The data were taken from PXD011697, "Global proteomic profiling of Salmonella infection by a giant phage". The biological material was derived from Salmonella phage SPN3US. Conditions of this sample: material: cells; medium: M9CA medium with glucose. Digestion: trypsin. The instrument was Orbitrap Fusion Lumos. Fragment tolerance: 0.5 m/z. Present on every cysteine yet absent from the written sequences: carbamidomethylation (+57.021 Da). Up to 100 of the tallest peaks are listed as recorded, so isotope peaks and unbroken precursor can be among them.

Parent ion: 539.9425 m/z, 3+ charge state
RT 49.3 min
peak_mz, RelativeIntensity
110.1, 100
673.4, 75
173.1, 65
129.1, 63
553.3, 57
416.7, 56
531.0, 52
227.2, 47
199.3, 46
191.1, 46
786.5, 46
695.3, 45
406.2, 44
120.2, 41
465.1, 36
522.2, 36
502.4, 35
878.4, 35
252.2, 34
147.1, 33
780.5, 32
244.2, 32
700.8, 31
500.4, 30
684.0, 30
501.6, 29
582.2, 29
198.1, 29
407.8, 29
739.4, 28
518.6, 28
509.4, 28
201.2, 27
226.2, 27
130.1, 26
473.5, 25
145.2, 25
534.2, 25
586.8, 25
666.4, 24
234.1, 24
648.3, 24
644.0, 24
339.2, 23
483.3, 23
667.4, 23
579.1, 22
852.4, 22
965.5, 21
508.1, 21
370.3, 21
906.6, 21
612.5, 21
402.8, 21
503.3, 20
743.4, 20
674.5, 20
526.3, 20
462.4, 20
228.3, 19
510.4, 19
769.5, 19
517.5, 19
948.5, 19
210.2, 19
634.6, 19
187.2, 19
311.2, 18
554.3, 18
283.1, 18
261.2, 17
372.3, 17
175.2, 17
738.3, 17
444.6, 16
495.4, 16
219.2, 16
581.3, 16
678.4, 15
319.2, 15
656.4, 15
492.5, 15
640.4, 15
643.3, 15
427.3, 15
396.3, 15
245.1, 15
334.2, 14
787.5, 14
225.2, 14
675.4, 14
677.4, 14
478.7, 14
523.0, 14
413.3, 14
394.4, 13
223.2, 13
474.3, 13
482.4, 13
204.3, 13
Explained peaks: 110.1 is imm. H | 129.1 is y1-H2O | 147.1 is y1 | 227.2 is b6^2+ | 234.1 is b3-H2O | 252.2 is b3 | 261.2 is y2 | 339.2 is b4 | 396.3 is b5 | 416.7 is b9^2+ | 462.4 is y9^2+ | 473.5 is b10^2+ | 503.3 is y5 | 582.2 is b7 | 586.8 is b13^2+ | 640.4 is y13^2+ | 644.0 is b14^2+ | 656.4 is y7-NH3 | 673.4 is y7 | 674.5 is y7 13C | 684.0 is y14^2+ | 695.3 is b8 | 786.5 is y8 | 787.5 is y8 13C
Best candidate: GGHSGGEIHLGLGNANK [99%]
Modified residues: none | Formula: C67H108N24O23 | Calculated monoisotopic mass: 1616.8019 Da | Explained intensity: 31% | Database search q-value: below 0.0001 | Order not fixed by the main ion series: G1-H3, G11-L12